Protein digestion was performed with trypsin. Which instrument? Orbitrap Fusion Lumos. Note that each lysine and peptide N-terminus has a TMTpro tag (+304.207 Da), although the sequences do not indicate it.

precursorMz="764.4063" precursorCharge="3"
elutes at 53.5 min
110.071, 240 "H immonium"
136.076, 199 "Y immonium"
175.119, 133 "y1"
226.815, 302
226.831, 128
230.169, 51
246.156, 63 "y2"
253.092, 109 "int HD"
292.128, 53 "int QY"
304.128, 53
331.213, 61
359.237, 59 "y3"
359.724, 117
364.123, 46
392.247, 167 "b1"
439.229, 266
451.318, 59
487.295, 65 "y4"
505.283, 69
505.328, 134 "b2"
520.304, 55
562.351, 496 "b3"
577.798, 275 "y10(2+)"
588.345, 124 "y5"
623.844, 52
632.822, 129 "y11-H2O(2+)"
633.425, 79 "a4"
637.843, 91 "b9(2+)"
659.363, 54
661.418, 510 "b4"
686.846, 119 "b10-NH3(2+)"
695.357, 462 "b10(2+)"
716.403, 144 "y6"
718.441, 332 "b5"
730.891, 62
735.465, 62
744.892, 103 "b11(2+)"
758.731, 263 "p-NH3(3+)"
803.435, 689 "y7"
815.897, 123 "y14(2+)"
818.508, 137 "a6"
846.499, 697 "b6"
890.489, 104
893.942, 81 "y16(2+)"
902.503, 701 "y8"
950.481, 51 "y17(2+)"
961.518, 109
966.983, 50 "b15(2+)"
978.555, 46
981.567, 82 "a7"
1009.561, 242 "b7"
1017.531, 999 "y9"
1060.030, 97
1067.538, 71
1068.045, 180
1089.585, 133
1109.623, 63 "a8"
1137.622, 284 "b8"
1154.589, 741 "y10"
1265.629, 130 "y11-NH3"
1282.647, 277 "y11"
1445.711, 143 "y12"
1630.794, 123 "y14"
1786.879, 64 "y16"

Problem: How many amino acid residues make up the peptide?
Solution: 18 residues in total.

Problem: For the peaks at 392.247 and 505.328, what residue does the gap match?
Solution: Difference 113.081, in line with leucine or isoleucine (L/I) (residue mass 113.084).

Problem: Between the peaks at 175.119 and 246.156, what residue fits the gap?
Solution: It works out to 71.037, which fits alanine (A) (residue mass 71.037).

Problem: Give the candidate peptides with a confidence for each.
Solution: SIGVGQYQHDVSQTQLAR (almost certain)

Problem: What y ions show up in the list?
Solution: y1, y2, y3, y4, y5, y6, y7, y8, y9, y10, y11, y12, y14, y16 and y17.